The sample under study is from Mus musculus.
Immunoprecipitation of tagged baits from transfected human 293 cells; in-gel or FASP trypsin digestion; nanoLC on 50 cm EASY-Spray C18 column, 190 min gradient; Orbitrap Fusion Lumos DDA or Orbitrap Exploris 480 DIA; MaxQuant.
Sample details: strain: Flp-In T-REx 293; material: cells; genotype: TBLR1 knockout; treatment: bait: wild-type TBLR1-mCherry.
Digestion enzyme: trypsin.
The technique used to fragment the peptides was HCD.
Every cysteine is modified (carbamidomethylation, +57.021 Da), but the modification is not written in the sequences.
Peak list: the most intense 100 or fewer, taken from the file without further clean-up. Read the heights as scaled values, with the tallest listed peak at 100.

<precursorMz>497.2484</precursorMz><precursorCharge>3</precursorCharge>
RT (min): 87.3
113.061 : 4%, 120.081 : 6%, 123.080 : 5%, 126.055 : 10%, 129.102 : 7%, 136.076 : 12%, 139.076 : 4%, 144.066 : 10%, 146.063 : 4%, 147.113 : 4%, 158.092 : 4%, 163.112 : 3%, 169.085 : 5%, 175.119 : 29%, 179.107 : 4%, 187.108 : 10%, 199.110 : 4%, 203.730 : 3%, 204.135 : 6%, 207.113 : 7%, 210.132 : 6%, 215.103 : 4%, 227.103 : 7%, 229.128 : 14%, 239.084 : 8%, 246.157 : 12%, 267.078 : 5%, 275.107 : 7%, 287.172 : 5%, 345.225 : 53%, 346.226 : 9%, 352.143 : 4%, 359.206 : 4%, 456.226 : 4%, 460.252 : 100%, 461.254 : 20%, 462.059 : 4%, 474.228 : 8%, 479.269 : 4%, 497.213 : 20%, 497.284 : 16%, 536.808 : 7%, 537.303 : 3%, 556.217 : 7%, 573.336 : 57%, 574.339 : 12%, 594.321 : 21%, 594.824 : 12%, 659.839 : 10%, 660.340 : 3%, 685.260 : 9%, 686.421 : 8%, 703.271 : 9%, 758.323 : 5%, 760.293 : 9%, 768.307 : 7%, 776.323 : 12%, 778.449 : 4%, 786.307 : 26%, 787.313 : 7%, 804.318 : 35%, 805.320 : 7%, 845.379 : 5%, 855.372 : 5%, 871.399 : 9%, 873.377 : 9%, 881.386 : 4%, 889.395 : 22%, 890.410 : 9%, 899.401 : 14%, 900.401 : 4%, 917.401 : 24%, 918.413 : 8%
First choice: [Acetyl]-EMDRETLIDVAR, probability 90%
Modifications: acetylation on the N-terminus
Chemical formula: C61H104N18O23S
Theoretical neutral mass: 1488.7242 Da
Error: -0.6 ppm
Explained intensity: 68%
Bonds covered: 10 of 11
Protein match: T-complex protein 1 subunit zeta (Cct6a, P80317)
Taxon: Mus musculus
Identified fragments: a1 (144.066); y1-NH3 (158.092); y1 (175.119); int(DV-CO) (187.108); int(DV) (215.103); y2-NH3 (229.128); y2 (246.157); a2 (275.107); y5(2+) (287.172); y3 (345.225); y3 iso1 (346.226); b5(2+) (352.143); y4 (460.252); y4 iso1 (461.254); y9(2+) (536.808); b4-H2O (556.217); y5 (573.336); y5 iso1 (574.339); y10(2+) (594.321); y10(2+) iso1 (594.824); y11(2+) (659.839); y11(2+) iso1 (660.340); b5-H2O (685.260); y6 (686.421); b5 (703.271); a6 (776.323); b6-H2O (786.307); b6-H2O iso1 (787.313); b6 (804.318); b6 iso1 (805.320); b7-H2O (899.401); b7-H2O iso1 (900.401); b7 (917.401); b7 iso1 (918.413)